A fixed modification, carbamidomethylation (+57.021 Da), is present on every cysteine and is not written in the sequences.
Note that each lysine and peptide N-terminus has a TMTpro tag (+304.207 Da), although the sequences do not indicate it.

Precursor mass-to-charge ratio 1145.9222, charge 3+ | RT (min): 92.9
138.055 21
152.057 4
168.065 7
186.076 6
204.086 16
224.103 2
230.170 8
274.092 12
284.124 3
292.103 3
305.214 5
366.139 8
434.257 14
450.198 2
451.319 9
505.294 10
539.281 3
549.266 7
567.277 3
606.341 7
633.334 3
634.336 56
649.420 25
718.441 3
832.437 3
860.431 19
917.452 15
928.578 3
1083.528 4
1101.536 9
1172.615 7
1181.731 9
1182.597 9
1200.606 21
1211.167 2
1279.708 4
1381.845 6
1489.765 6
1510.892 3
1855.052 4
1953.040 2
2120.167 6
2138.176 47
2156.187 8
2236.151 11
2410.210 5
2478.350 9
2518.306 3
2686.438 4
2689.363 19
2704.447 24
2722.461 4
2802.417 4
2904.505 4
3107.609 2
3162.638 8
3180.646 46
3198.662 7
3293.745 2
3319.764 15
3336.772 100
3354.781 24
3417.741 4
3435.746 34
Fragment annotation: y1 at 451.319 | y3 at 649.420 | y8 at 1279.708 | y15 at 1953.040 | y18 at 2236.151 | y24 at 2802.417 | b1 at 434.257 | b2 at 505.294 | b3 at 634.336 | b5 at 860.431 | b6 at 917.452 | b8 at 1101.536 | b9 at 1200.606 | b21 at 2410.210 | y4-H3PO4 at 718.441 | y6-H3PO4 at 928.578 | y8-H3PO4 at 1181.731 | y10-H3PO4 at 1381.845 | y11-H3PO4 at 1510.892 | y15-H3PO4 at 1855.052 | y18-H3PO4 at 2138.176 | y21-H3PO4^2 at 1211.167 | y22-H3PO4 at 2478.350 | y24-H3PO4 at 2704.447 | y26-H3PO4 at 2904.505 | b8-H2O at 1083.528 | b9-H2O at 1182.597 | b24-H3PO4 at 2689.363 | a3 at 606.341 | a5 at 832.437 | a9 at 1172.615 | parent at 3435.746 | int(PEG) at 284.124 | int(PEGPSV) at 567.277 | cleaved tag at 305.214
Best hit: EAEPEGPSVPGEGSTVESLPRPLS[Phospho]PTK 0.99
Modifications: phosphorylation on S24
Theoretical neutral mass: 3434.7467 Da
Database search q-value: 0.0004
Protein match: Protein phosphatase 1, regulatory subunit 13B (Ppp1r13b, A0ABK0LM46)
Protein's organism: Rattus norvegicus
Stretches of unproven order: P4-E5, P7-S8, P10-E12, G13-L19, P20-R21, P22-S24, P25-T26

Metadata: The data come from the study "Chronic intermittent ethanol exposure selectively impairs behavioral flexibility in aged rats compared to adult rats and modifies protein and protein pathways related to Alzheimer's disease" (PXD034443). Biological source: Rattus norvegicus. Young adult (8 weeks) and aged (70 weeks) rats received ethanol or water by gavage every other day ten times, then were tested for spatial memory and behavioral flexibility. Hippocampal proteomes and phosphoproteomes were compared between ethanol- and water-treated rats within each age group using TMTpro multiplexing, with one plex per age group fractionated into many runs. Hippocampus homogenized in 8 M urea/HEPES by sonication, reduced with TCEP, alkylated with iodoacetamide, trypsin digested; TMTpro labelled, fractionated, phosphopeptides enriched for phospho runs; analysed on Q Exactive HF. Conditions of this sample: material: hippocampus; time: young adult (8 weeks old at start); extract: phosphopeptide enrichment; tmt mix: ethanol gavage and water gavage rats; fraction: 10. Proteolytic enzyme: trypsin. The peptides were measured on Q Exactive HF.